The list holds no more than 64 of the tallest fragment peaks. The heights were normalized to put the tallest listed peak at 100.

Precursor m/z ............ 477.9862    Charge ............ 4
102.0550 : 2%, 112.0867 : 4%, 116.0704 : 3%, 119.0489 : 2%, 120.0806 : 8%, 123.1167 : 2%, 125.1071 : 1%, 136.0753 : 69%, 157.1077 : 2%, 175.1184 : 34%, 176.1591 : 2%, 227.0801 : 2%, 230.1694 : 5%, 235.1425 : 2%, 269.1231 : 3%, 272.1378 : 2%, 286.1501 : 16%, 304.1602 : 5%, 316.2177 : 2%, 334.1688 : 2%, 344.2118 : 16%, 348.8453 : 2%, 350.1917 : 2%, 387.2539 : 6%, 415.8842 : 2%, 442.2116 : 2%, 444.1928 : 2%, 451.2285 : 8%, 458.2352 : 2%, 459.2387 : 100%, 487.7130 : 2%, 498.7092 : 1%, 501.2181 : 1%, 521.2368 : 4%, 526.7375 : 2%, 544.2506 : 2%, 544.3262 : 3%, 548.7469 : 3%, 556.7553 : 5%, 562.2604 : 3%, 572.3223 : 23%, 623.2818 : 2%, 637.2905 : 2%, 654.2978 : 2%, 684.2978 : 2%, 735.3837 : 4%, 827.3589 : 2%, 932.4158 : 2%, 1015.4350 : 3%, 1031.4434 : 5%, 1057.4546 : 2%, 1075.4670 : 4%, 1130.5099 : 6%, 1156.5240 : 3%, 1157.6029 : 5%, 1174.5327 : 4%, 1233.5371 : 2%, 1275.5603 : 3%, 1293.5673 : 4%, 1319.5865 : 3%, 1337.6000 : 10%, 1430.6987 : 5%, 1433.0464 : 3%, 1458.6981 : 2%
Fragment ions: y1 175.1184 | y2 304.1602 | y3 451.2285 | y8 2+ 487.7130 | y9 1075.4670 | y10 1174.5327 | y11 1337.6000 | b1 344.2118 | b2 459.2387 | b3 572.3223 | b4 735.3837 | b11 1458.6981 | y1-H2O 157.1077 | y2-H2O 286.1501 | y9-H2O 1057.4546 | y10-H2O 1156.5240 | y11-H2O 1319.5865 | b2-NH3 442.2116 | a1 316.2177 | a3 544.3262 | a11 1430.6987 | imm. E 102.0550 | imm. R-NH3 112.0867 | imm. F 120.0806 | imm. Y 136.0753 | intact tag 230.1694
Interpretation: [+229.1629]-NDLYVTVLSGEFER with a calcium ion in place of two protons (+37.947 Da) (unlocalised) (90%)
Protein's organism: Nematostella vectensis

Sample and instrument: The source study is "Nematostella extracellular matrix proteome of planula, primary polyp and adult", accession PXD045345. Taxon: Nematostella vectensis. The sample was digested using trypsin. What were the spectra measured on? Q Exactive.